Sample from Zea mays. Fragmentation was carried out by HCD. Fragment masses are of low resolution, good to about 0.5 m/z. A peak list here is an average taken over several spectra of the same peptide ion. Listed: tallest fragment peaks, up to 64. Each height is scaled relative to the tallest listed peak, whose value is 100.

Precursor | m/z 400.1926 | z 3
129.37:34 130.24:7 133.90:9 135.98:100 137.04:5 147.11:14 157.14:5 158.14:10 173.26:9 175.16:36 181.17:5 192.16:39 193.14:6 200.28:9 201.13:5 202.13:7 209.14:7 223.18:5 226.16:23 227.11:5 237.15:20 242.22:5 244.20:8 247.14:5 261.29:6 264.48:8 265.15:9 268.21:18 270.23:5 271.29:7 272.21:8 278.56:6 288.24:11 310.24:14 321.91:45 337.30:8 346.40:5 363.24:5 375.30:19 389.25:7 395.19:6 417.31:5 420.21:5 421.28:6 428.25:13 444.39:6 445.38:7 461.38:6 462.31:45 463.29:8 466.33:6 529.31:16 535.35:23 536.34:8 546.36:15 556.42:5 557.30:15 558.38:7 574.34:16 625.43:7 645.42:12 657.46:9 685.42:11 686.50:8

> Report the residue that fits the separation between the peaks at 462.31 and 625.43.
For a gap of 163.12, the match is tyrosine (Y), with residue mass 163.06.

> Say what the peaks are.
135.98 immonium Y, 462.31 y4, 175.16 y1, 375.30 y3, 268.21 b2-17, 574.34 b4, 428.25 b3-17, 288.24 y2, 158.14 y1-17, 463.29 y4 isotope, 625.43 y5, 417.31 a3, 270.23 y2-18, 157.14 y1-18

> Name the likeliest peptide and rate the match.
1) QRC[Carbamidomethyl]EYSSLR 99%

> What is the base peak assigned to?
m/z 135.98 is immonium Y: the immonium ion of tyrosine.

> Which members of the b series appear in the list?
b4.

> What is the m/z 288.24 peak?
The peak at m/z 288.24 is the ion y2, which here means the last 2 residues (LR), charge 1+.